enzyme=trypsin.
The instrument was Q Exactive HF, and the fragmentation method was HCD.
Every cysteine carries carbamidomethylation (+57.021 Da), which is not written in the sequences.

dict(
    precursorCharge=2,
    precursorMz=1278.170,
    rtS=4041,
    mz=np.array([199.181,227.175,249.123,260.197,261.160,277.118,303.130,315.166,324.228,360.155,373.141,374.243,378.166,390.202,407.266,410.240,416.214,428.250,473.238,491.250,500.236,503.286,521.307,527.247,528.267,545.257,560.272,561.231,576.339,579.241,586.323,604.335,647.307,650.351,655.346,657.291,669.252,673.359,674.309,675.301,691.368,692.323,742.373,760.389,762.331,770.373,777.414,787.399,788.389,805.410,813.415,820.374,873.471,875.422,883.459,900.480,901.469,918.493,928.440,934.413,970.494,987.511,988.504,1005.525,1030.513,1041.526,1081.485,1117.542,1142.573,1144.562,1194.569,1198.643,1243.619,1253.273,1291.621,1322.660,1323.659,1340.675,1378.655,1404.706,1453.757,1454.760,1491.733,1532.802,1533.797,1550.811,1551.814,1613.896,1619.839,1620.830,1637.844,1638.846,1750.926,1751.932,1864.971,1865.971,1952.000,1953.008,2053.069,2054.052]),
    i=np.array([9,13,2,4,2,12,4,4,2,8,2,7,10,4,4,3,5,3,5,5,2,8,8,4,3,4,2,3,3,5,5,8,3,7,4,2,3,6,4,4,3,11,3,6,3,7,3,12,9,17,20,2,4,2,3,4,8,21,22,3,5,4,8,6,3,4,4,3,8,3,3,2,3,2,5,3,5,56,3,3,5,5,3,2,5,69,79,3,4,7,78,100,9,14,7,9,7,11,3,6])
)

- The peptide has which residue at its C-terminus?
  Lysine, symbol K.

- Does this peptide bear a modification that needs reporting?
  Negative.

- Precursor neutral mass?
  Take the m/z, subtract 1.00728, multiply what remains by 2, and you get 2554.325 Da.

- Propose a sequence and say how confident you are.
  LIFETSNISPLPTTIDYENFIK (99%)

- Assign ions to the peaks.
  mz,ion
1638.85,y14 isotope
1551.81,y13 isotope
1637.84,y14
1550.81,y13
1340.68,y11
928.44,y7
918.49,b8
813.42,y6
805.41,b7
1751.93,y15 isotope
227.18,b2
277.12,internal FE
787.40,b7-H2O
1953.01,y17 isotope
378.17,internal FET
1750.93,y15
788.39,b7-NH3
199.18,a2
1865.97,y16 isotope
503.29,b4
360.16,internal FET-H2O
988.50,b9-NH3
1142.57,y9
521.31,y4
604.34,b5
901.47,b8-NH3
374.24,b3
650.35,y5
1952.00,y17
1620.83,y14-NH3
1864.97,y16
673.36,b6-H2O
1005.53,b9
1454.76,y12 isotope
1533.80,y13-NH3
1453.76,y12
491.25,internal IFET
1323.66,y11-H2O isotope
416.21,internal TSNI
586.32,b5-H2O
900.48,b8-H2O
1041.53,y8
1619.84,y14-H2O
260.20,y2
987.51,b9-H2O
390.20,internal IFE
315.17,internal SNI
303.13,internal TSN
407.27,y3
1322.66,y11-H2O
528.27,internal PTTID
691.37,b6
576.34,a5
777.41,a7
1243.62,y10
261.16,internal IF
1532.80,y13-H2O
249.12,internal FE-CO
1198.64,b11-NH3

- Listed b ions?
  b2, b3, b4, b5, b6, b7, b8 and b9.